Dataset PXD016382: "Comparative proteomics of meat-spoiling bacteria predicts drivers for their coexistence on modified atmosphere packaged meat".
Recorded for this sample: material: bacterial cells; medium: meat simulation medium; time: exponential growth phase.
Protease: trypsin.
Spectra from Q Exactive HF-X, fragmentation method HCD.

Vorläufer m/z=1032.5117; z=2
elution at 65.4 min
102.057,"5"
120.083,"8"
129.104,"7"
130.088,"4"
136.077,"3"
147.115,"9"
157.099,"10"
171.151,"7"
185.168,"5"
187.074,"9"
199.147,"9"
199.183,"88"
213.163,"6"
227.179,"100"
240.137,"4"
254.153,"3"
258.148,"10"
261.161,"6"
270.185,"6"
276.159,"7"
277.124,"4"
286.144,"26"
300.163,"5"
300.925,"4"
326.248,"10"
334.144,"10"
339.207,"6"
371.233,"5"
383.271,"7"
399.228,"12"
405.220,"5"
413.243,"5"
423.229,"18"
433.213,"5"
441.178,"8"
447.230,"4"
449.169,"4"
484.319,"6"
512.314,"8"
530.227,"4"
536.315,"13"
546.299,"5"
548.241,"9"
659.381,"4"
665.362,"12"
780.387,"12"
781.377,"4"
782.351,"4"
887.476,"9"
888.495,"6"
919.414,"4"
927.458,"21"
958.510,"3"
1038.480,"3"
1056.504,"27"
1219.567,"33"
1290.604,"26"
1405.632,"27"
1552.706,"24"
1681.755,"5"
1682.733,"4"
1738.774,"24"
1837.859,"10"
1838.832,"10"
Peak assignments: 227.179 (b2) | 199.183 (a2) | 1219.567 (y9) | 1056.504 (y8) | 1405.632 (y11) | 286.144 (internal VGE) | 1290.604 (y10) | 1552.706 (y12) | 1738.774 (y14) | 927.458 (y7) | 423.229 (y3) | 536.315 (y4) | 399.228 (internal IVGE) | 665.362 (y5) | 780.387 (y6) | 334.144 (internal GEF) | 326.248 (b3) | 157.099 (internal VG) | 258.148 (y2-H2O) | 187.074 (internal GE) | 147.115 (y1) | 120.083 (imm. F) | 512.314 (b5) | 276.159 (y2) | 383.271 (b4) | 129.104 (y1-H2O) | 270.185 (internal IVG) | 213.163 (internal IV) | 484.319 (a5) | 261.161 (internal LF) | 433.213 (internal VGEF) | 185.168 (internal IV-CO) | 1681.755 (y13) | 102.057 (imm. E) | 405.220 (y3-H2O) | 130.088 (y1-NH3) | 449.169 (internal GEFD) | 277.124 (internal EF) | 659.381 (b6) | 136.077 (imm. Y)
Best match: IIVGEFDAYEFDELFEK
Chance of being right: 99%
Formula: C98H138N18O31; Monoisotopic mass: 2062.9775 Da; Bond coverage: 15 of 16; Organism: Carnobacterium maltaromaticum; Observed mass: 2063.009 Da